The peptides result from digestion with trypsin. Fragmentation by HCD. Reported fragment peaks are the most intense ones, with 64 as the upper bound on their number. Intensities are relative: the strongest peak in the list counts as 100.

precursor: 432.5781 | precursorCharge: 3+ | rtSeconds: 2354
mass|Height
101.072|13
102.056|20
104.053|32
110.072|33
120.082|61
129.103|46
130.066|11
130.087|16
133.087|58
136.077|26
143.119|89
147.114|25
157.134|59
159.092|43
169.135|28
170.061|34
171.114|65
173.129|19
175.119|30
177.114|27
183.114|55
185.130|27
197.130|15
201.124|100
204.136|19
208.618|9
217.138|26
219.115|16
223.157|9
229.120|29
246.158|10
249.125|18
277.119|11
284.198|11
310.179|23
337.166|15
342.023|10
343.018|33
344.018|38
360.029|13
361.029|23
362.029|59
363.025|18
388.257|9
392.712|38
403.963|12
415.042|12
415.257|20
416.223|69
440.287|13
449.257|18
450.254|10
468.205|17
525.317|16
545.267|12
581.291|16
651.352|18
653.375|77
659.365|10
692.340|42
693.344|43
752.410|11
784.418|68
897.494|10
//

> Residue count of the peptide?
13 amino acid residues.

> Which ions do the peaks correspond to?
147.11 is y1 +K | 204.14 is y2 +G | 388.26 is y4 +AL | 525.32 is y5 +H | 653.38 is y7 +GA | 784.42 is y8 +M | 392.71 is y8^2 | 449.26 is y9^2 +L | 229.12 is b2 +EV | 129.10 is y1-18 | 130.09 is y1-17 | 310.18 is b3-18 | 102.06 is a1 | 201.12 is a2 | 284.20 is int(VAL) | 337.17 is int(GAHA) | 104.05 is imm. M | 110.07 is imm. H

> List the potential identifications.
EVVALMGAHALGK 99%

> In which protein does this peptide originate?
Cytochrome c peroxidase, mitochondrial (CCP1, P00431), residues 234 to 246.

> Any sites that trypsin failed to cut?
The peptide contains none.

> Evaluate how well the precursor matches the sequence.
The error is +4.4 ppm, given a calculated m/z of 432.5762.

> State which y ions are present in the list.
y1, y2, y4, y5, y7, y8 and y9.